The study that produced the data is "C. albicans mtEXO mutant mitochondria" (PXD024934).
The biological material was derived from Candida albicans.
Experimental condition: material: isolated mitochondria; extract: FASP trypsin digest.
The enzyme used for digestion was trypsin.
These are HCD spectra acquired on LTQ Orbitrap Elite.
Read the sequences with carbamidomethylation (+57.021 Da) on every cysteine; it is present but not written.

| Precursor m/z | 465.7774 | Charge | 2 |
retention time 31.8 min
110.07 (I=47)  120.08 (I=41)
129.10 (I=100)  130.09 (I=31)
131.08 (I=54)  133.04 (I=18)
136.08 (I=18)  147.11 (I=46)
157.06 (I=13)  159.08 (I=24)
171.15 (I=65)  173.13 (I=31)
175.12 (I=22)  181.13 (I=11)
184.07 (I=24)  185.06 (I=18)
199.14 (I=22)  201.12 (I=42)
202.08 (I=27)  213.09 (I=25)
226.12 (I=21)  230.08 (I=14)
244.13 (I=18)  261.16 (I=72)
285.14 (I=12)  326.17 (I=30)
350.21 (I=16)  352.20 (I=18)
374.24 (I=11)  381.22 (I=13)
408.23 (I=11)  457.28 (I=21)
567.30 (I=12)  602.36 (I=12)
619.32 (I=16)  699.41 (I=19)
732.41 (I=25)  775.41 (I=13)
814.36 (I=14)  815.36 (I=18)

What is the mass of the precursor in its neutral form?
Neutral mass: 929.540 Da; formula: (m/z − 1.00728) × 2.

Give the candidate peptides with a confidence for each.
VVITHFSK, 98%

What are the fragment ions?
110.07 H immonium, 120.08 F immonium, 129.10 y1-H2O, 130.09 y1-NH3, 147.11 y1, 171.15 a2, 181.13 b2-H2O, 199.14 b2, 352.20 int. ITH, 381.22 y3, 619.32 y5, 732.41 y6

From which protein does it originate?
Elongation of fatty acids protein (FEN1, Q59PF0), residues 244 to 251.

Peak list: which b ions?
b2.